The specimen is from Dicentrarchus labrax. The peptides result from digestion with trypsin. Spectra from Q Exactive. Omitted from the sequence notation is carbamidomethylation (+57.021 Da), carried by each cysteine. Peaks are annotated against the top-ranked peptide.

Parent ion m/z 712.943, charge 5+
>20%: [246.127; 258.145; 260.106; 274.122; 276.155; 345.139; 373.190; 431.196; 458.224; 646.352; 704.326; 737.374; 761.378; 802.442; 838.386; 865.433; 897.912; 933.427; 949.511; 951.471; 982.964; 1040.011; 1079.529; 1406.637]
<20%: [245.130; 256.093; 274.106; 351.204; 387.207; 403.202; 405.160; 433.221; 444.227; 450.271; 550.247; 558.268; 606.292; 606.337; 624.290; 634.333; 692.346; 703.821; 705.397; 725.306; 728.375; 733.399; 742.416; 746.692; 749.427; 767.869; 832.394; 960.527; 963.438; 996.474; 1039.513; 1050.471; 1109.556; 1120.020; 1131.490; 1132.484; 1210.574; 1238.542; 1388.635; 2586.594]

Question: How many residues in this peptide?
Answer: 31 residues in total.

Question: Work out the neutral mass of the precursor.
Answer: Taking the proton mass 1.00728 off the m/z and then multiplying by 5 gives 3559.679 Da.

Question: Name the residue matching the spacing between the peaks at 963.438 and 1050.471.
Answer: Observed 87.033, residue mass 87.032, matched to serine (S).

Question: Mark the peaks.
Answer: 276.155 -> y2 +EK, 646.352 -> y5 +VRD, 761.378 -> y6 +D, 963.438 -> y8 +SD, 1050.471 -> y9 +S, 1238.542 -> y11 +ST, 1406.637 -> y13 +PA, 703.821 -> y13²⁺, 767.869 -> y14²⁺ +K, 832.394 -> y15²⁺ +E, 897.912 -> y16²⁺ +M, 933.427 -> y17²⁺ +A, 982.964 -> y18²⁺ +V, 1039.513 -> y19²⁺ +L, 746.692 -> y20³⁺ +C, 725.306 -> b6, 838.386 -> b7 +L, 951.471 -> b8 +L, 1079.529 -> b9 +Q, 1210.574 -> b10 +M, 258.145 -> y2-H2O, 1388.635 -> y13-H2O, 246.127 -> int LC-CO, 260.106 -> int MQ, 274.122 -> int LC, 387.207 -> int LCL, 405.160 -> int MLC, 431.196 -> int VAME, 444.227 -> int CLVA, 704.326 -> y13²⁺ M+1, 1040.011 -> y19²⁺ M+1

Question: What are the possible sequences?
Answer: DVMQNHLLQMLCLVAMEKPASTSSDDVRDEK
Estimated confidence: confident, 99%
Likely also present: LMQQAGVPPGVVNIVFGTGPR [z=3] - 245.130 -> b2, 373.190 -> b3, 634.333 -> y6, 728.375 -> b7, 733.399 -> y7, 960.527 -> y9